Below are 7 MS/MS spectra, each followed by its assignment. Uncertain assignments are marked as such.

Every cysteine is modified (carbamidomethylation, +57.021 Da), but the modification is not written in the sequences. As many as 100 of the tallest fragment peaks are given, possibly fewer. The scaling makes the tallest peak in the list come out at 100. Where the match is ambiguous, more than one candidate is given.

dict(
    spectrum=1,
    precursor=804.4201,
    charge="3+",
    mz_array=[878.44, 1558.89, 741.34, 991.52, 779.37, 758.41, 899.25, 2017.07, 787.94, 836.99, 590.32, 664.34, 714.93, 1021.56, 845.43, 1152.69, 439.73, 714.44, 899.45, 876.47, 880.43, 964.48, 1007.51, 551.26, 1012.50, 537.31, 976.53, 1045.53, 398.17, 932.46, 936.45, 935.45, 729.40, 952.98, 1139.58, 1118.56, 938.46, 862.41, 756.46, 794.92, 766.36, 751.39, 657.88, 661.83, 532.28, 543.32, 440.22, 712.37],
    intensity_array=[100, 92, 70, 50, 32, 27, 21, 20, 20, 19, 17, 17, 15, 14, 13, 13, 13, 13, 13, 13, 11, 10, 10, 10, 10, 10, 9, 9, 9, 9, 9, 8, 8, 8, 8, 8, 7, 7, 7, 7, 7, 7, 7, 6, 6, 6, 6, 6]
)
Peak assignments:
m/z 779.37: y6
m/z 878.44: y7
m/z 439.73: y7++
m/z 991.52: y8
m/z 758.41: y13++
m/z 952.98: y16++
m/z 532.28: b9++
m/z 664.34: y11-H2O++
m/z 1045.53: b9-H2O
m/z 936.45: b16-H2O++
Proposed peptide: NKNFFLEIGEPQLVEMSERK via the M+3 peak
Confidence: 65%
Runners-up: none

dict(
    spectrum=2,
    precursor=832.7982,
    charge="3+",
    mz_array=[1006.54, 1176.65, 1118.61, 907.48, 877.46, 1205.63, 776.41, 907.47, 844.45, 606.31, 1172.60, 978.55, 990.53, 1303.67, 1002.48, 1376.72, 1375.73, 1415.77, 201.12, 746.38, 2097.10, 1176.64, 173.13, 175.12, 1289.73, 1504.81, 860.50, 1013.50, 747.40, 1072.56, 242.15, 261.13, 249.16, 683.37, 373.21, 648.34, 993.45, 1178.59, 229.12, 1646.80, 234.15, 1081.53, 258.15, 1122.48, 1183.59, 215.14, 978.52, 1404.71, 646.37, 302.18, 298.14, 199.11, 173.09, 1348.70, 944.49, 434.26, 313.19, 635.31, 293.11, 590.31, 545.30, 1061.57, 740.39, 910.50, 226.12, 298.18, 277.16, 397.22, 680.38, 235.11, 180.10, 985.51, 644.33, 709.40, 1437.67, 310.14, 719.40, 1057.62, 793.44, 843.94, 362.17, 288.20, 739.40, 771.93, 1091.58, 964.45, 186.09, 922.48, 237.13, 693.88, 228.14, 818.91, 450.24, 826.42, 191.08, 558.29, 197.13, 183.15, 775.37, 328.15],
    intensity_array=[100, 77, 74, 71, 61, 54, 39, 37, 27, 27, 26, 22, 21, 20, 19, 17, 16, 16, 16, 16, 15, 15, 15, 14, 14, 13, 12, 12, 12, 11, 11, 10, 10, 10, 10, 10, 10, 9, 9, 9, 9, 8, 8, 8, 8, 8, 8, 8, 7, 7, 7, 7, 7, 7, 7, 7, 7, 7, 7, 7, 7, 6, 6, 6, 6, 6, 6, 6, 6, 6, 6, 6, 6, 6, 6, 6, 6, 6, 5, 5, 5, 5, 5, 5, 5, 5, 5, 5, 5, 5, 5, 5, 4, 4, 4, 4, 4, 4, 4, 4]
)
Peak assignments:
m/z 234.15: y2
m/z 434.26: y4
m/z 606.31: y6
m/z 719.40: y7
m/z 776.41: y8
m/z 877.46: y9
m/z 990.53: y10
m/z 1061.57: y11
m/z 1118.61: y12
m/z 1205.63: y13
m/z 1375.73: y15
m/z 793.44: b7
m/z 397.22: b7++
m/z 907.48: b8
m/z 1006.54: b9
m/z 1176.65: b11
m/z 1289.73: b12
m/z 1504.81: b15
m/z 680.38: b13-NH3++
m/z 1415.77: b14-H2O
m/z 1072.56: b22-H2O++
m/z 978.55: a9
m/z 173.13: internal-LS-CO
m/z 197.13: internal-IT-H2O
m/z 201.12: internal-LS
m/z 215.14: internal-IT
m/z 228.14: internal-GLG
m/z 242.15: internal-GAI
m/z 258.15: internal-GLS
Proposed peptide: RLHALSDNVIGLSGAITGLGDTVSK via the M+2 peak
Confidence: 99%
Runners-up: none

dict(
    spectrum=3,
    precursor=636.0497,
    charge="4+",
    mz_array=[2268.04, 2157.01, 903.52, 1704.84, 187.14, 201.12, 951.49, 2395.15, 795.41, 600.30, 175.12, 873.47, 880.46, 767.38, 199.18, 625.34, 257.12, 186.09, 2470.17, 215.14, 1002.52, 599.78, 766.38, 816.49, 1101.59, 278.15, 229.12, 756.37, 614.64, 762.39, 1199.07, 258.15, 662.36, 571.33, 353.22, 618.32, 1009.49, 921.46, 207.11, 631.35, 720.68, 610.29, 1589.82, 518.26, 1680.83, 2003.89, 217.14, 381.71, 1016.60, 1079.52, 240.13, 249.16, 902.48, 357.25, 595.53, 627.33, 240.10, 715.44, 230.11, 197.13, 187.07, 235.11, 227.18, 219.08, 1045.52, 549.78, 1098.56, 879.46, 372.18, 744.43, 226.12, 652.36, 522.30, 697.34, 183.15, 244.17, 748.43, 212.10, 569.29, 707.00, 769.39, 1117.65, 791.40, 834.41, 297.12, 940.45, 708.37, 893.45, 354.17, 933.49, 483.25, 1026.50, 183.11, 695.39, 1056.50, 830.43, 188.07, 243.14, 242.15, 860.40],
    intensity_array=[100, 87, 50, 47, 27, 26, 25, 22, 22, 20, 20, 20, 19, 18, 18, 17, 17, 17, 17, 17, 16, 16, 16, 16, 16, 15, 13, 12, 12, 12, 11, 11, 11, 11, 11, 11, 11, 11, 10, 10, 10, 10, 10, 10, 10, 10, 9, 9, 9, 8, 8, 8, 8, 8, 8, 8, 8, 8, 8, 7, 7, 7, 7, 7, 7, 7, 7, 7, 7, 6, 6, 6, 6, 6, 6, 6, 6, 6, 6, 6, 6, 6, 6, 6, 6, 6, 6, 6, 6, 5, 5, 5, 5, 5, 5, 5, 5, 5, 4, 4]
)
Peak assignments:
m/z 278.15: y2
m/z 625.34: y5
m/z 762.39: y6
m/z 381.71: y6++
m/z 1589.82: y14
m/z 795.41: y14++
m/z 1704.84: y15
m/z 921.46: y16++
m/z 614.64: y16+++
m/z 2157.01: y19
m/z 2470.17: y22
m/z 257.12: b3
m/z 2003.89: b19
m/z 2268.04: y20-NH3
m/z 2395.15: y21-H2O
m/z 240.10: b3-NH3
Proposed peptide: AGQQGEEHN(deam)GGRDLESLHSFIMK
Confidence: 85%
Runners-up: none
Error: -0.7 ppm

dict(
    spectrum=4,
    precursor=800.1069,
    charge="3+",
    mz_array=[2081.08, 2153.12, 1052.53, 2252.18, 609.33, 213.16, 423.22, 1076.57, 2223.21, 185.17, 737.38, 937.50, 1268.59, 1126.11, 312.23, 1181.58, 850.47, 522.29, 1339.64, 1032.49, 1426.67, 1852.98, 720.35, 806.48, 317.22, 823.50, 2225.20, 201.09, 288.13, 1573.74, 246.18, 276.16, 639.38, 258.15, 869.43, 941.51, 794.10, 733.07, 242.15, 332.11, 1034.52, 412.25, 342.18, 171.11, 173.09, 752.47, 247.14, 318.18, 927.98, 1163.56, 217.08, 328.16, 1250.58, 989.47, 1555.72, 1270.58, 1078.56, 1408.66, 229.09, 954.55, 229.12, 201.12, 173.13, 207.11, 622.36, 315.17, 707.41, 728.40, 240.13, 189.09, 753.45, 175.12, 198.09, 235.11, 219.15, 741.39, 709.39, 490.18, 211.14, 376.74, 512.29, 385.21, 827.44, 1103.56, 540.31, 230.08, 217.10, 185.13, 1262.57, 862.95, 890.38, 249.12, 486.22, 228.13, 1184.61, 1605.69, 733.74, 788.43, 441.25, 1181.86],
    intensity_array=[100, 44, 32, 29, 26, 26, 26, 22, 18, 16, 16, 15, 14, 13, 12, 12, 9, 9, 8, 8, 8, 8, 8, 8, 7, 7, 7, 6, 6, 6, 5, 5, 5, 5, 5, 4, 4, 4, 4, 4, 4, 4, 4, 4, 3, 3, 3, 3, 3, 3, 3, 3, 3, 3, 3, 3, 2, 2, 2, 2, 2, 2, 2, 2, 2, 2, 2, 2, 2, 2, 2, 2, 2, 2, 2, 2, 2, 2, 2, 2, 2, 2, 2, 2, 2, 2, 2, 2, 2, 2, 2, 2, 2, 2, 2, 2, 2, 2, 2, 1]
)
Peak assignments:
m/z 246.18: y2
m/z 317.22: y3
m/z 788.43: y7
m/z 201.09: b2
m/z 385.21: b4
m/z 741.39: b7
m/z 1852.98: b16
m/z 2081.08: b18
m/z 1076.57: b19++
m/z 1126.11: b20++
m/z 609.33: b6-H2O
m/z 173.09: a2
m/z 794.10: p-NH3+++
Proposed peptide: AEIAELNRMIARLQNEIDAVK via the M+1 peak
Confidence: 35%
Runners-up: none

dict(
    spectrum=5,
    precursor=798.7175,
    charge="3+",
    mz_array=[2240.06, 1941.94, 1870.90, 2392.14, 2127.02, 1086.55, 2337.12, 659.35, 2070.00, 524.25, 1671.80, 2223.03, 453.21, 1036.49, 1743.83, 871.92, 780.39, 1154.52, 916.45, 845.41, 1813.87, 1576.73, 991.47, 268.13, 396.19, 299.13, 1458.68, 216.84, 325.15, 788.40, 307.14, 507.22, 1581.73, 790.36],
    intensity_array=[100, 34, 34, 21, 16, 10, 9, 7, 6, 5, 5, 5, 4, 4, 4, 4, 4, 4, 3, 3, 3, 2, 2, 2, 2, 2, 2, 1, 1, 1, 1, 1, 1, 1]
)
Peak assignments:
m/z 659.35: y7
m/z 845.41: y9
m/z 916.45: y10
m/z 1086.55: y12
m/z 1458.68: y16
m/z 1671.80: y18
m/z 871.92: y19++
m/z 1813.87: y20
m/z 1870.90: y21
m/z 1941.94: y22
m/z 2070.00: y23
m/z 2127.02: y24
m/z 2240.06: y25
m/z 2337.12: y26
m/z 268.13: b3
m/z 325.15: b4
m/z 453.21: b5
m/z 524.25: b6
m/z 2223.03: y25-NH3
m/z 307.14: b4-H2O
m/z 507.22: b6-NH3
m/z 299.13: internal-P(ox)GQ
m/z 396.19: internal-PP(ox)GQ
Proposed peptide: GPP(ox)GQAGAAGRP(ox)GSDGLAGEP(ox)GIGGSR
Confidence: 75%
Runners-up: none

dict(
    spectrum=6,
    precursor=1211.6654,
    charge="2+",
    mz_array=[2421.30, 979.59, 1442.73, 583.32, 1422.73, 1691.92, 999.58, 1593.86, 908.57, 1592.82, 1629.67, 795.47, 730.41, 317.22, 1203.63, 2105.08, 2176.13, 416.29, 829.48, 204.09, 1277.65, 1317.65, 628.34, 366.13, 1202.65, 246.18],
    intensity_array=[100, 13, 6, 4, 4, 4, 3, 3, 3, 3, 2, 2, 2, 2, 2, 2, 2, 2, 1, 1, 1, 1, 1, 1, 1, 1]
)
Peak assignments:
m/z 246.18: y2
m/z 317.22: y3
m/z 416.29: y4
m/z 730.41: y7
m/z 829.48: y8
m/z 999.58: y10
m/z 1442.73: y14
m/z 583.32: b5
m/z 795.47: b7
m/z 908.57: b8
m/z 979.59: b9
m/z 1422.73: b13
m/z 1691.92: b16
m/z 2105.08: b20
m/z 2176.13: b21
m/z 1202.65: p-NH3++
m/z 2421.30: p
Proposed peptide: LRTPDLVLAPACDAVVGQEVAVK via the M+1 peak
Confidence: 90%
Runners-up: none

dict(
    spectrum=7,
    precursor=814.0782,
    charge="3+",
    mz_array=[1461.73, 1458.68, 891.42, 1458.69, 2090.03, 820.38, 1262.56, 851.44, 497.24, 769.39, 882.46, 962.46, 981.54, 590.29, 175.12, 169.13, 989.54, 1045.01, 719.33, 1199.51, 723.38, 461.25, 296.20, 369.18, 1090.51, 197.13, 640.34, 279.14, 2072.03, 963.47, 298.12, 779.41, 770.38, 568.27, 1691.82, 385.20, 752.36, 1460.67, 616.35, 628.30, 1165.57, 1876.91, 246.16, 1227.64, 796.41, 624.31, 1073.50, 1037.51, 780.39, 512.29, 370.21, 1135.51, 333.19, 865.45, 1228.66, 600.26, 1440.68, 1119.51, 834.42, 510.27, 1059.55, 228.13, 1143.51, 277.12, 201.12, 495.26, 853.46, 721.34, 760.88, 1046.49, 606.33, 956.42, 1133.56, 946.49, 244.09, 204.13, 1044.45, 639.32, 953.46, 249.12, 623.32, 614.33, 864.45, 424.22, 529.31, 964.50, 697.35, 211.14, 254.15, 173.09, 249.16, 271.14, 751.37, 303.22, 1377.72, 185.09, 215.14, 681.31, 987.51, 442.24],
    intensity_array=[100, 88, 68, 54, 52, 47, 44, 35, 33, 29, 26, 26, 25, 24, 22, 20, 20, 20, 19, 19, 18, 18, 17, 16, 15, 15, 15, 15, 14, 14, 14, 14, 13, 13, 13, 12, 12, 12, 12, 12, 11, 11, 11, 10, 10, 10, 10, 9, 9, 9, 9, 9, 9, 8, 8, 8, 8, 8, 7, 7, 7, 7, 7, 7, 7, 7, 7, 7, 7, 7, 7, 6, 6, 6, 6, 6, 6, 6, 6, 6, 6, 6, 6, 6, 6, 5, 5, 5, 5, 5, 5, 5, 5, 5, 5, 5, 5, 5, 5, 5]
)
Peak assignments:
m/z 175.12: y1
m/z 246.16: y2
m/z 333.19: y3
m/z 461.25: y5
m/z 590.29: y6
m/z 719.33: y7
m/z 820.38: y8
m/z 891.42: y9
m/z 962.46: y10
m/z 1090.51: y11
m/z 1262.56: y13
m/z 681.31: y14++
m/z 1458.68: y15
m/z 271.14: b3
m/z 512.29: b6
m/z 640.34: b7
m/z 769.39: b8
m/z 882.46: b9
m/z 981.54: b10
m/z 1073.50: y11-NH3
m/z 1440.68: y15-H2O
m/z 721.34: y15-NH3++
m/z 770.38: y16-H2O++
m/z 424.22: b5-NH3
m/z 495.26: b6-NH3
m/z 623.32: b7-NH3
m/z 751.37: b8-H2O
m/z 752.36: b8-NH3
m/z 864.45: b9-H2O
m/z 865.45: b9-NH3
m/z 964.50: b10-NH3
m/z 2090.03: b22-NH3
m/z 169.13: internal-VP-CO
m/z 173.09: internal-AT
m/z 197.13: internal-VP
m/z 244.09: internal-DQ
m/z 254.15: internal-PVG
m/z 296.20: internal-VPV
m/z 369.18: internal-PVGD
m/z 370.21: internal-LGAQ
m/z 497.24: internal-PVGDQ
Proposed peptide: QAALGAQEIVPVGDQAATEEGASAR via the M+1 peak
Confidence: 99%
Runners-up: none

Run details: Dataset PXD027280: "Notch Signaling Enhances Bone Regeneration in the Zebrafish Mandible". Species sampled: Danio rerio. Peptides were produced with trypsin as the protease. Instrument = Q Exactive HF. The software merged each recognised isotope cluster into one peak at charge 1.